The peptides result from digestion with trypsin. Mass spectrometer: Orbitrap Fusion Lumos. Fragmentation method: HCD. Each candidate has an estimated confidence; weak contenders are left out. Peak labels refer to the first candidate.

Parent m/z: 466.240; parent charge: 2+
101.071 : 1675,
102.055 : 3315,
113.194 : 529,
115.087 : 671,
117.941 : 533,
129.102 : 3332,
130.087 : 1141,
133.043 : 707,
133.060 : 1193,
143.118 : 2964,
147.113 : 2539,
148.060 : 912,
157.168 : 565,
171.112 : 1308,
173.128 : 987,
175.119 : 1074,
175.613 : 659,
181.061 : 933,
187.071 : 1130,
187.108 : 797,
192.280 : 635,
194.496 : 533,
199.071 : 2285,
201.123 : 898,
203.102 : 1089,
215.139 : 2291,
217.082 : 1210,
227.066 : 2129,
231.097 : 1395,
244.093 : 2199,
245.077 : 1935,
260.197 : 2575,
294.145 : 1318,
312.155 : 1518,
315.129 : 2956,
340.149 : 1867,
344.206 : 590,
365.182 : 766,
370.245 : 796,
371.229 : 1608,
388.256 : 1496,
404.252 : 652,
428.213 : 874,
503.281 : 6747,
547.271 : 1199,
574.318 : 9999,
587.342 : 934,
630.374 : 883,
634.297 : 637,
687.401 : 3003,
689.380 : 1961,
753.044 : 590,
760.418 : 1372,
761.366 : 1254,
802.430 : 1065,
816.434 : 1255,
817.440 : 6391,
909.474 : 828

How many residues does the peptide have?
The peptide is 8 residues long.

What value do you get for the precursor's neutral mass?
Result 930.465 Da; calc: (m/z − 1.00728) × 2.

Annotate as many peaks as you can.
147.113: y1 | 260.197: y2 | 388.256: y3 | 503.281: y4 | 574.318: y5 | 687.401: y6 | 344.206: y6^2 | 802.430: y7 | 245.077: b2 | 129.102: y1-18 | 130.087: y1-17 | 370.245: y3-18 | 371.229: y3-17 | 227.066: b2-18 | 340.149: b3-18 | 102.055: a1 | 217.082: a2 | 187.071: internal AD | 244.093: internal DQ | 315.129: internal ADQ | 428.213: internal LADQ | 101.071: immonium Q

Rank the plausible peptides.
EDLADQIK
Probability correct: 99%

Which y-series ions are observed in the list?
y1, y2, y3, y4, y5, y6 and y7.

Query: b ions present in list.
b2.